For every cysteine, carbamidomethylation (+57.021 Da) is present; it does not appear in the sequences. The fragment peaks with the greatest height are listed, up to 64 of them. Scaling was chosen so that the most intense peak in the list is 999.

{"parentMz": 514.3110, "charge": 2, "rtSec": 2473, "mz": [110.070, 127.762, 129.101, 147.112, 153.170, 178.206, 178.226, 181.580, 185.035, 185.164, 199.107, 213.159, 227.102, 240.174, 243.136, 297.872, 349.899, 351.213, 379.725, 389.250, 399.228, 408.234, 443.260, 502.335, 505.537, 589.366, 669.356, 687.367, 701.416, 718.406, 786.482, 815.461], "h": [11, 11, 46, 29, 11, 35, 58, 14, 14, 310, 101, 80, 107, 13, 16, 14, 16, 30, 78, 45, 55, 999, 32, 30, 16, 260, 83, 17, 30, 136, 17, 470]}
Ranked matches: {"LVPESLK[GG]K": "99%"}
Elemental formula: C46H82N12O14
Theoretical neutral mass: 1026.6073 Da
Precursor mass error: +0.1 ppm
Explained intensity: 87%
Backbone bonds with an ion: 6 of 7
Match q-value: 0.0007
Taxon: Homo sapiens
Measured neutral mass: 1026.607 Da
Fragment ions: 147.112: y1 +K; 389.250: y2 +K[GG]; 502.335: y3 +L; 589.366: y4 +S; 718.406: y5 +E; 815.461: y6 +P; 408.234: y6++; 213.159: b2 +LV; 129.101: y1-H2O; 399.228: y6-H2O++; 185.164: a2; 199.107: int. PE-CO; 227.102: int. PE; 443.260: int. SLK[GG]; 669.356: int. PESLK[GG]

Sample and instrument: The sample was prepared from Homo sapiens. Conditions of this sample: strain: HEK293T; material: cells; genotype: mysterin RING finger mutant (H4014N) overexpression; extract: K-ε-GG ubiquitin remnant peptide enrichment. The protease used was trypsin. Measured on Orbitrap Fusion Lumos (HCD).